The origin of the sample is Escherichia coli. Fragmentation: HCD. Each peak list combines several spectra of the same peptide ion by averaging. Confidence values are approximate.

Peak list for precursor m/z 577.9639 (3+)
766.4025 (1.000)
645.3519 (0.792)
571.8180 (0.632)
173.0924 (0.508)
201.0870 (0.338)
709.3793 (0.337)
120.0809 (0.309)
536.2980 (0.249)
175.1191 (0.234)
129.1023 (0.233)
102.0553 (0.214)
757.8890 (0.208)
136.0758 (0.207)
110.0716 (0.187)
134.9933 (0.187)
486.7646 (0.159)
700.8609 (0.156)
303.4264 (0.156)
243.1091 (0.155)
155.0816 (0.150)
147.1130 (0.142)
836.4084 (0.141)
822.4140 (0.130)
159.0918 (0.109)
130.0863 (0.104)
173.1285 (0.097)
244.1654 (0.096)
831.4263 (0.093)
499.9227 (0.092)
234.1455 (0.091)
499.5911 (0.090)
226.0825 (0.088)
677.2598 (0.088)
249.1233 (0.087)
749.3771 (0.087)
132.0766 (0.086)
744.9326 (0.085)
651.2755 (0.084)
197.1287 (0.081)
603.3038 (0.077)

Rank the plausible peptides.
  AENQFAVLEEAAQRR | secure, 99%

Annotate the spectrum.
imm(E)	102.0553
imm(F)	120.0809
a2	173.0924
y1	175.1191
b2	201.0870
int. NQ	243.1091
y8++	486.7646
y9++	536.2980
y10++	571.8180
y11++	645.3519
y12-NH3++	700.8609
y12++	709.3793
y13-NH3++	757.8890
y13++	766.4025
y14-NH3++	822.4140

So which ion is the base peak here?
Peak m/z 766.4025 -> y13++: the last 13 residues (NQFAVLEEAAQRR), charge 2+.